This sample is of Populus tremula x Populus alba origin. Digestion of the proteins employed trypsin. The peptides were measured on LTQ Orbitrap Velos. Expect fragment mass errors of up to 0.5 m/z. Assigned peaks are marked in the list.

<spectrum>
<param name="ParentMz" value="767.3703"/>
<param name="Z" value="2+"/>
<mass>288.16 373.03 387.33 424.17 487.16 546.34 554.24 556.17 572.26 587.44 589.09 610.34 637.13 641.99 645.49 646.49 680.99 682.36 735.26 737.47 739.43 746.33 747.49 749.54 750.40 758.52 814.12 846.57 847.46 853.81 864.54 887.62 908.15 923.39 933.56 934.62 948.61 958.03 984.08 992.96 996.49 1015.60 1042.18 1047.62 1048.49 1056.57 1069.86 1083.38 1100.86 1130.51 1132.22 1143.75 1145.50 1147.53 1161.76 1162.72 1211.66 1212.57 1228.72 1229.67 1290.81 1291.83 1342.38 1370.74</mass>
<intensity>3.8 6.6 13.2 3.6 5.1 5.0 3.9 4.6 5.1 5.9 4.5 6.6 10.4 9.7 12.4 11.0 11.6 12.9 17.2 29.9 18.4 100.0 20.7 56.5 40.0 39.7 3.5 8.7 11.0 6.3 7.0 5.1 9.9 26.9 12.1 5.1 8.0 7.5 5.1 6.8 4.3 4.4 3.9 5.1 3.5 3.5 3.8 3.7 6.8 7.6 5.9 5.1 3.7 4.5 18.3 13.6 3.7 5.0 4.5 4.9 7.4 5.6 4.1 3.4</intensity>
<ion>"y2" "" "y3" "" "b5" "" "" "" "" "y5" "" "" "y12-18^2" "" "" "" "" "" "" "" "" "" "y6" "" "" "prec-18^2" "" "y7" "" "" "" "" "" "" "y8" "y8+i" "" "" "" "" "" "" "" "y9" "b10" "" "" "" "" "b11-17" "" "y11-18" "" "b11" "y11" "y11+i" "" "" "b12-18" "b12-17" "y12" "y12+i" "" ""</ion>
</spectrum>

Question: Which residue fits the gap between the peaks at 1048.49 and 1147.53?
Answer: The gap comes to 99.04. The residue that fits is valine (V), residue mass 99.07.

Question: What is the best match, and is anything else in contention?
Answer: NEEGGNSVC[+57.0215]TVVLR, confident

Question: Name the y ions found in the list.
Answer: y2, y3, y5, y6, y7, y8, y9, y11 and y12.

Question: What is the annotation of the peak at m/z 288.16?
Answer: The ion y2 accounts for m/z 288.16: the last 2 residues (LR), charge 1+.

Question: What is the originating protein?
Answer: CCT-theta (A9P9J0, Populus trichocarpa), residues 367 to 380 (other genes whose proteins hold it: 7).